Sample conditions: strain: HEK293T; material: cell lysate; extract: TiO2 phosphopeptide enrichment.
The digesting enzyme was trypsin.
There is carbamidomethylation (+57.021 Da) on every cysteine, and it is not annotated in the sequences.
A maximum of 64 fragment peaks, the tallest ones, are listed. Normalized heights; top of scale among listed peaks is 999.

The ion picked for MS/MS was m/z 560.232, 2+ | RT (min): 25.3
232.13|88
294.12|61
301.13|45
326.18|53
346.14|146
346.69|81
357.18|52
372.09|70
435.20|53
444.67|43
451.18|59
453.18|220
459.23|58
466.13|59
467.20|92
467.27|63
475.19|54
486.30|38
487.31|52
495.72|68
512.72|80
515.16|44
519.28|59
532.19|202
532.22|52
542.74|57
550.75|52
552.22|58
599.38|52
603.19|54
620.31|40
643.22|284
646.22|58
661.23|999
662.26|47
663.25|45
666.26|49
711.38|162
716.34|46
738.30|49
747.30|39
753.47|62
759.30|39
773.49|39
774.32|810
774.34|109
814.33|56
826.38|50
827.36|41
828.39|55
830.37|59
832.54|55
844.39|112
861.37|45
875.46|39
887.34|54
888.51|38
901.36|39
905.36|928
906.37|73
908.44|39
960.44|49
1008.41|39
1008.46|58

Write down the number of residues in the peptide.
A total of 8 residues.

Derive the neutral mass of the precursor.
Mass (neutral) 1118.449 Da, computed as (m/z − 1.00728) × 2.

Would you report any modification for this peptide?
Yep: phosphorylation on Y7.

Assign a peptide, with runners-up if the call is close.
1) DVMLENY(+79.97)R - confident, 99%

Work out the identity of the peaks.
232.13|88 unassigned
294.12|61 unassigned
301.13|45 unassigned
326.18|53 unassigned
346.14|146 b3
346.69|81 unassigned
357.18|52 LEN internal
372.09|70 unassigned
435.20|53 unassigned
444.67|43 y6-17^2+
451.18|59 unassigned
453.18|220 y6^2+
459.23|58 b4
466.13|59 unassigned
467.20|92 unassigned
467.27|63 unassigned
475.19|54 unassigned
486.30|38 unassigned
487.31|52 unassigned
495.72|68 unassigned
512.72|80 unassigned
515.16|44 y3-17
519.28|59 unassigned
532.19|202 y3
532.22|52 unassigned
542.74|57 unassigned
550.75|52 unassigned
552.22|58 unassigned
599.38|52 unassigned
603.19|54 unassigned
620.31|40 unassigned
643.22|284 y4-18
646.22|58 unassigned
661.23|999 y4
662.26|47 unassigned
663.25|45 unassigned
666.26|49 unassigned
711.38|162 unassigned
716.34|46 unassigned
738.30|49 unassigned
747.30|39 unassigned
753.47|62 unassigned
759.30|39 unassigned
773.49|39 unassigned
774.32|810 y5
774.34|109 unassigned
814.33|56 unassigned
826.38|50 unassigned
827.36|41 unassigned
828.39|55 unassigned
830.37|59 unassigned
832.54|55 unassigned
844.39|112 unassigned
861.37|45 unassigned
875.46|39 unassigned
887.34|54 y6-18
888.51|38 unassigned
901.36|39 unassigned
905.36|928 y6
906.37|73 unassigned
908.44|39 unassigned
960.44|49 unassigned
1008.41|39 unassigned
1008.46|58 unassigned

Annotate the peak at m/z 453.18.
The peak at m/z 453.18 is assigned to y6^2+, which represents the last 6 residues (MLENYR), charge 2+.

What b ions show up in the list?
b3 and b4.

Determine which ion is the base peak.
m/z 661.23 is assigned as y4, that is, the last 4 residues (ENYR), charge 1+.

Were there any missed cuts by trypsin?
Missed sites: 0.